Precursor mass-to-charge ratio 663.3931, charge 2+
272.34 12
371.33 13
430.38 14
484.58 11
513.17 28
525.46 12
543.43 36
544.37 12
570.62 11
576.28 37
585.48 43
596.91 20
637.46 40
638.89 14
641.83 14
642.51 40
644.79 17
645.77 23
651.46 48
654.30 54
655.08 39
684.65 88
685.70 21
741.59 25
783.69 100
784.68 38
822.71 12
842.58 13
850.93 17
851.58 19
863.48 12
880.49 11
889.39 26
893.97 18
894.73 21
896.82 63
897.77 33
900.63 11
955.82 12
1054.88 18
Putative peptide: DADKLVVTLVPR
Estimated confidence: near certain
Chemical formula: C59H104N16O18
Intensity explained: 63%
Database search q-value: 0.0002
Precursor neutral mass: 1324.772 Da
Residues the ladder does not order: D1-A2, P11-R12
Explained peaks: 272.34 -> y2; 371.33 -> y3; 430.38 -> b4; 484.58 -> y4; 513.17 -> y9²⁺; 525.46 -> b5-H2O; 543.43 -> b5; 544.37 -> b5 13C; 570.62 -> y10²⁺; 585.48 -> y5; 642.51 -> b6; 654.30 -> parent-H2O²⁺; 684.65 -> y6; 685.70 -> y6 13C; 741.59 -> b7; 783.69 -> y7; 784.68 -> y7 13C; 842.58 -> b8; 896.82 -> y8; 897.77 -> y8 13C; 955.82 -> b9; 1054.88 -> b10

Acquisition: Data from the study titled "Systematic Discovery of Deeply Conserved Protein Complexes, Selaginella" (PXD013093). Derived from Selaginella moellendorffii. Sample details: run type: fraction series; material: green tissue; extract: native protein extract, size exclusion chromatography; fraction: SEC fraction 06. Protease used: trypsin. Analysis was carried out on Orbitrap Fusion Lumos. Fragment masses are of low resolution, good to about 0.5 m/z.